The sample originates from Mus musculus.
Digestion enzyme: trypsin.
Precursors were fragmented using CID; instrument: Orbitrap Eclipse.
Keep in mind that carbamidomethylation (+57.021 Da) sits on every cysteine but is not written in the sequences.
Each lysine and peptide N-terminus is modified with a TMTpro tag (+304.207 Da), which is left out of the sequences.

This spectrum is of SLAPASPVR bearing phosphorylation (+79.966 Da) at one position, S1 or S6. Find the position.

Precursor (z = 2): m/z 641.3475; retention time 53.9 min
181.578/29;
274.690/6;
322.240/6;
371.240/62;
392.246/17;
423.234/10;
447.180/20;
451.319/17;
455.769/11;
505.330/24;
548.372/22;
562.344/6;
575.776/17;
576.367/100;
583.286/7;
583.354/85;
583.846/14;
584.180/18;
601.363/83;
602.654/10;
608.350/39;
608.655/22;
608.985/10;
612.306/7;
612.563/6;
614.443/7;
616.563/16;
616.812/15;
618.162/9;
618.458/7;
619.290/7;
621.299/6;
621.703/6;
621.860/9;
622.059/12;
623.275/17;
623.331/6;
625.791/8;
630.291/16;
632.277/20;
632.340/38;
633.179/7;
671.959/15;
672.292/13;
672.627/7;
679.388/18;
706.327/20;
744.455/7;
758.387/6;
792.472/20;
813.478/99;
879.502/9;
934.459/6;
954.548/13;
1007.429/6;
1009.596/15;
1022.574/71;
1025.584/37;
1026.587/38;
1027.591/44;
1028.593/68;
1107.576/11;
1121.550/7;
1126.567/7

S6 is the modified position, so the peptide reads SLAPAS[Phospho]PVR. What is seen for b2+ at 505.330, b3+ at 576.367 and y6+ at 706.327 fits S6 and does not fit S1.

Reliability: near certain, 99%
Marked peaks: {"y3+": 371.240, "y6+": 706.327, "b1+": 392.246, "b2+": 505.330, "b3+": 576.367, "b5+": 744.455, "b8+": 1107.576, "y6-H3PO4+": 608.350, "y7-H3PO4+": 679.388, "y8-H3PO4+": 792.472, "b6-H3PO4+": 813.478, "b8-H3PO4+": 1009.596, "a3+": 548.372, "p-H2O++": 632.340}